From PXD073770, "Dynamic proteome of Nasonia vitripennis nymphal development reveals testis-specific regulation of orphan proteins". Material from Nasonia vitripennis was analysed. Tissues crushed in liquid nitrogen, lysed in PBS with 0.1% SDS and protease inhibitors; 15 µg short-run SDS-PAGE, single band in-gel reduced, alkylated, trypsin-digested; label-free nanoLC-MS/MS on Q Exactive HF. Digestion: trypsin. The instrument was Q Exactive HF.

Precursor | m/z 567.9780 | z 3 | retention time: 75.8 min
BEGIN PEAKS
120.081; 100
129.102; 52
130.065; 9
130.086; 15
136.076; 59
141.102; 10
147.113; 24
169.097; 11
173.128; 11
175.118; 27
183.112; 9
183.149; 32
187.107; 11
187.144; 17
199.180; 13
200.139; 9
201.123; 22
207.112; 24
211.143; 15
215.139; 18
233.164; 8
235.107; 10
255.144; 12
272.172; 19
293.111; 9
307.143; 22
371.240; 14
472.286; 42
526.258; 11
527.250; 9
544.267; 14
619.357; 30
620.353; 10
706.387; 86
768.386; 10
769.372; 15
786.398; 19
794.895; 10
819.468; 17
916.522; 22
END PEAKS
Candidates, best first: {"LTNNTIEPLSFTVPR": "99%"}
PTMs: none
Precursor error: +1.4 ppm
Backbone bonds with an ion: 10 of 14
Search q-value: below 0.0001
Precursor neutral mass: 1700.912 Da
Ion assignments:
ion	m/z
y1+	175.12
y2+	272.17
y3+	371.24
y4+	472.29
y5+	619.36
y6+	706.39
y7+	819.47
y8+	916.52
b2+	215.14
b5+	544.27
b7+	786.40
y2-NH3+	255.14
b5-H2O+	526.26
b5-NH3+	527.25
b7-H2O+	768.39
b7-NH3+	769.37
a2+	187.14
LS-CO internal	173.13
LS-H2O internal	183.11
PL-CO internal	183.15
LS internal	201.12
SF-CO internal	207.11
PL internal	211.14
SF internal	235.11
Imm-F	120.08